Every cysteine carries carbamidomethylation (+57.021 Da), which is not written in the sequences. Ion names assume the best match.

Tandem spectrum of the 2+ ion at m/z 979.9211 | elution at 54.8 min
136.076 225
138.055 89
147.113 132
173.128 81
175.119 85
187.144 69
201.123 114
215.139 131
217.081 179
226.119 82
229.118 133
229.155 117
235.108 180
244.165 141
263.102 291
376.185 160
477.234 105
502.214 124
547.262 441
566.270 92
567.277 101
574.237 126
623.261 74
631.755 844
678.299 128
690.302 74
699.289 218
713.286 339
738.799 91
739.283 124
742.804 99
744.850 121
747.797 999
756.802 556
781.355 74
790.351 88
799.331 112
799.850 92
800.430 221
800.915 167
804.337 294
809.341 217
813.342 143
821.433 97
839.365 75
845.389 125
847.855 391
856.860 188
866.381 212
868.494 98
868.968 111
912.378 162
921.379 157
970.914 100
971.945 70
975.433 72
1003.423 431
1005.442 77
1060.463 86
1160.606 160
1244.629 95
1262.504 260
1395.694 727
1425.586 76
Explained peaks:
mz,ion
547.262,b4
678.299,b5 +M
809.341,b6 +M
1003.423,b8 +GH
502.214,b8²⁺
574.237,b10²⁺ +GS
1262.504,b11 +D
631.755,b11²⁺
713.286,b12²⁺ +Y
756.802,b13²⁺ +S
813.342,b14²⁺ +L
856.860,b15²⁺ +S
921.379,b16²⁺ +E
229.118,y2-H2O
747.797,b13-H2O²⁺
804.337,b14-H2O²⁺
847.855,b15-H2O²⁺
912.378,b16-H2O²⁺
975.433,a8
970.914,precursor-H2O²⁺
173.128,internal-SL-CO
201.123,internal-SL
217.081,internal-SE
136.076,immonium Y
ID: RFQDMMGHGSDYSLSEV
Match probability: 0.99
Modifications: none
Formula: C82H123N23O29S2
Calculated monoisotopic mass: 1957.8298 Da
Error: -1.1 ppm
Share of listed intensity explained: 56%
Bonds covered: 11 of 16
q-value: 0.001
Source protein: X-ray repair cross-complementing protein 6 (XRCC6, P12956)
Location: 130-146
Organism: Homo sapiens
Cleavage: one end was not made by the enzyme
Order taken from the database: R1-D4, G7-H8, G9-S10

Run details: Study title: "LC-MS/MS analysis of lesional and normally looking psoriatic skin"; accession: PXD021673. Organism(s): Homo sapiens. Sample details: material: healthy skin; clinical group: healthy volunteer. Protease for the digest: trypsin. Measured on Q Exactive (HCD).